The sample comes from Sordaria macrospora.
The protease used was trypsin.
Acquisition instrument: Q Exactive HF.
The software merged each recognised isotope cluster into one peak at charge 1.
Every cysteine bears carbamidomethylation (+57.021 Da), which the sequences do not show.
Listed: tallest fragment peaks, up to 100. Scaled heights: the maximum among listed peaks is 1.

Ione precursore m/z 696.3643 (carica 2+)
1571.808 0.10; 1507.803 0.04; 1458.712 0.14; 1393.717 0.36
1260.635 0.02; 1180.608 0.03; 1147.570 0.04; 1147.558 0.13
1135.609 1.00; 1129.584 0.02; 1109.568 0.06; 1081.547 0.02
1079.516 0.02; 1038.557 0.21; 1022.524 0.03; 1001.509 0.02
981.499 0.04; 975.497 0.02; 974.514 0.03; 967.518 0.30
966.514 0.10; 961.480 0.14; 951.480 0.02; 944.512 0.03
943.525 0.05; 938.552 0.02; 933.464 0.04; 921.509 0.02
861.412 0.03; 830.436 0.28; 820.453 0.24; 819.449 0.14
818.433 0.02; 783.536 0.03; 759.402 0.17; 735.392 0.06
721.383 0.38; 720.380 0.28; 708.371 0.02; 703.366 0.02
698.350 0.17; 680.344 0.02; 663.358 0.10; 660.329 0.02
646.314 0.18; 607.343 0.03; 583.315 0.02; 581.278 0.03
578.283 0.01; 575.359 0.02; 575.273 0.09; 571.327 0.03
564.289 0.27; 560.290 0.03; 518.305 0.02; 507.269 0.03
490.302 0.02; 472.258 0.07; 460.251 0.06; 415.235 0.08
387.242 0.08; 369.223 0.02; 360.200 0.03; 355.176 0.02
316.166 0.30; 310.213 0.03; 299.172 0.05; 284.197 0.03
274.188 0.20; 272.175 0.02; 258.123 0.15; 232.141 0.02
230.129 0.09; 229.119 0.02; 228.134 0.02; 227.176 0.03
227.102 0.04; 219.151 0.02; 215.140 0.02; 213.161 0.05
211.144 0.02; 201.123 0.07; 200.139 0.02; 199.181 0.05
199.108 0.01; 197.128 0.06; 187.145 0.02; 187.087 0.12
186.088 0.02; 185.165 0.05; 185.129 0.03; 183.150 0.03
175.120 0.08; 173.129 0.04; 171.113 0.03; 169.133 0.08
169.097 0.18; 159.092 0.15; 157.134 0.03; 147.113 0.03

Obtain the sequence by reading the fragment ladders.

Converting the precursor at m/z 696.3643 (2+) to neutral mass gives 1390.714 Da.

Starting from water plus a proton (19.018), the y series reads from the C-terminus:
y1 175.120: +156.102 = R
y2 232.141: +57.021 = G
y 360.200: +128.059 = tentatively Q, or A + G, order unknown
y 507.269: +147.069 = F
y 564.289: +57.020 = G
y 663.358: +99.069 = V
y 720.380: +57.022 = G
y 819.449: +99.069 = V
y 966.514: +147.065 = F
What is left from the last y ion to MH+: 425.21 = residues not identified by this step

Beginning at a proton (1.007), read the b ions from the N-terminus:
b2 258.123: +257.116 = tentatively A + W, or E + Q, order unknown
b3 355.176: +97.053 = P

Between the cleavages of b 355.176 and y 966.514, by the precursor mass: 71.04 = A

What the steps support is (257.116 Da)PAFVGVGF(128.059 Da)GR; they leave the rest open.

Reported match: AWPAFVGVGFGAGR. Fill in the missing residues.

Gap 257.116 -> AW (257.116)
Gap 128.059 -> GA (128.059)
The whole peptide comes to 1390.715 Da, against 1390.714 measured.

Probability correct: 0.99
Ions assigned: 175.120 -> y1, 232.141 -> y2, 360.200 -> y4, 507.269 -> y5, 564.289 -> y6, 663.358 -> y7, 720.380 -> y8, 819.449 -> y9, 966.514 -> y10, 258.123 -> b2, 355.176 -> b3, 230.129 -> a2, 159.092 -> imm. W